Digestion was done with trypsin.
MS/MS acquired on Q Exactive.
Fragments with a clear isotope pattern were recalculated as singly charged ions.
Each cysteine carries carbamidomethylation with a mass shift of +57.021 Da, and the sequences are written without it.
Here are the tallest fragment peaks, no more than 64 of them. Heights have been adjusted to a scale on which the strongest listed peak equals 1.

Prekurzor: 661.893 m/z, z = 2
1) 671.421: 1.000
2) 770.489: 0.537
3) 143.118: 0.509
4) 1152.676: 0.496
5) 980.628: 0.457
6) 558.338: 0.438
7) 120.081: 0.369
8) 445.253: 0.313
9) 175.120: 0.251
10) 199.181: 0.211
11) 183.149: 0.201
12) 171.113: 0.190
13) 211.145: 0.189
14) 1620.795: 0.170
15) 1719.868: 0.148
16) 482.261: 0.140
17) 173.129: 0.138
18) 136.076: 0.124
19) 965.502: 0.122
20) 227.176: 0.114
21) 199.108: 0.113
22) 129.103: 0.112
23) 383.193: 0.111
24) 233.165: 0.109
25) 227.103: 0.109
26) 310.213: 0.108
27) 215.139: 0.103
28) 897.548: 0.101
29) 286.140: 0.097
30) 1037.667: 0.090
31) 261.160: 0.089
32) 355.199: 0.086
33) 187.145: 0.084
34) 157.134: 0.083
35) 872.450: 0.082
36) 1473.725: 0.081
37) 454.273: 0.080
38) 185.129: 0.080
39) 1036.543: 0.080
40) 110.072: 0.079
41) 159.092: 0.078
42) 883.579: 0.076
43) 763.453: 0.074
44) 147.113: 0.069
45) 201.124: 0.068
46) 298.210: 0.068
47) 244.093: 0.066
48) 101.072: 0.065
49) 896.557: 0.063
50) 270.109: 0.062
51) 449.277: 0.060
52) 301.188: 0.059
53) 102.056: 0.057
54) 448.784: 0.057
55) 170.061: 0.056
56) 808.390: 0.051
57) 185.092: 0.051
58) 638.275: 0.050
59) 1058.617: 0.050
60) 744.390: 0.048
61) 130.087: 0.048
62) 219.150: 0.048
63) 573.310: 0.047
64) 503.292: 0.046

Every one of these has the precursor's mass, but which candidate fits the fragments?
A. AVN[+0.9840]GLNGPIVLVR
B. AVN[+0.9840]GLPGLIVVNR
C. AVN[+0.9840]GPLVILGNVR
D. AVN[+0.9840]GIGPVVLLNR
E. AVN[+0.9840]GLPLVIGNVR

C, AVN[+0.9840]GPLVILGNVR. Matching b and y ions: 5 for A, 6 for B, 10 for C, 5 for D and 8 for E.

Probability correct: 99%
Peak annotations: y1 175.120; y4 445.253; y5 558.338; y6 671.421; y7 770.489; y8 883.579; y9 980.628; y11 1152.676; b2 171.113; b3 286.140; a2 143.118; int(PL-CO) 183.149; int(IL-CO) 199.181; int(PL) 211.145; int(IL) 227.176; int(N[+0.9840]GP) 270.109; int(PLV) 310.213; int(N[+0.9840]GPL) 383.193